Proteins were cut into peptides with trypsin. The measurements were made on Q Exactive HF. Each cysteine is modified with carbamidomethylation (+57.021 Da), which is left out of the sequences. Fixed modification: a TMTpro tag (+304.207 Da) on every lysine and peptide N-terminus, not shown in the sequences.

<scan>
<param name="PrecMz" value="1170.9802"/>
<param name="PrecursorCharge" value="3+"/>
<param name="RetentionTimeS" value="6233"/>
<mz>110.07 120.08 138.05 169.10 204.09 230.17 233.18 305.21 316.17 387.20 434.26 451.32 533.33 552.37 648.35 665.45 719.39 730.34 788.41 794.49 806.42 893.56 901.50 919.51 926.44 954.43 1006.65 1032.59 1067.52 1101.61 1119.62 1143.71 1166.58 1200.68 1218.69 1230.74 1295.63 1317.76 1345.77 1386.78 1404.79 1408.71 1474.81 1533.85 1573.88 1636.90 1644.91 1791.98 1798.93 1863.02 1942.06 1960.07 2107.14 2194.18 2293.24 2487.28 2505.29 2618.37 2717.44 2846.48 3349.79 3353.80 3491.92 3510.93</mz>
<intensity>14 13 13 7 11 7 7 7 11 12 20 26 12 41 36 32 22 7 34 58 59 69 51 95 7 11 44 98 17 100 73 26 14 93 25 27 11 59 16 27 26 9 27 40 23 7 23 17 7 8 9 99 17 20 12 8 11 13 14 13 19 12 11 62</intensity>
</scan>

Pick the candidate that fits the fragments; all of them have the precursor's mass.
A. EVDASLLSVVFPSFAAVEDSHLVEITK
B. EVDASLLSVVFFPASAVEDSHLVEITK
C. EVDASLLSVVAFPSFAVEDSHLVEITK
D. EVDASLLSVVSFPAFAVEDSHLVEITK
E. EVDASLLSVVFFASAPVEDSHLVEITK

It is D, EVDASLLSVVSFPAFAVEDSHLVEITK. The number of matched b and y ions is 29 for A, 28 for B, 29 for C, 33 for D and 27 for E.

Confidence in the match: confident
Peak assignments: 1101.61 = b8-18, 1960.07 = y15, 1032.59 = b7, 919.51 = b6, 1200.68 = b9-18, 1119.62 = b8, 893.56 = y5, 3510.93 = prec, 806.42 = b5, 1317.76 = b10, 794.49 = y4, 901.50 = b6-18, 1006.65 = y6, 552.37 = y2, 1533.85 = b12-18, 648.35 = b3, 788.41 = b5-18, 665.45 = y3, 1474.81 = y10, 1386.78 = b11-18, 1230.74 = y8, 1143.71 = y7, 451.32 = y1, 1404.79 = b11, 1218.69 = b9, 1573.88 = y11, 1644.91 = y12, 719.39 = b4, 2194.18 = y17, 434.26 = b1, 2107.14 = y16, 1791.98 = y13, 1345.77 = y9, 110.07 = H immonium, 2717.44 = b23, 120.08 = F immonium, 2618.37 = b22, 2846.48 = b24, 533.33 = b2, 2293.24 = y18, 387.20 = PAFA internal, 2505.29 = b21, 316.17 = FPA internal, 1942.06 = y15-18, 1863.02 = y14, 2487.28 = b21-18, 169.10 = PA internal, 305.21 = whole tag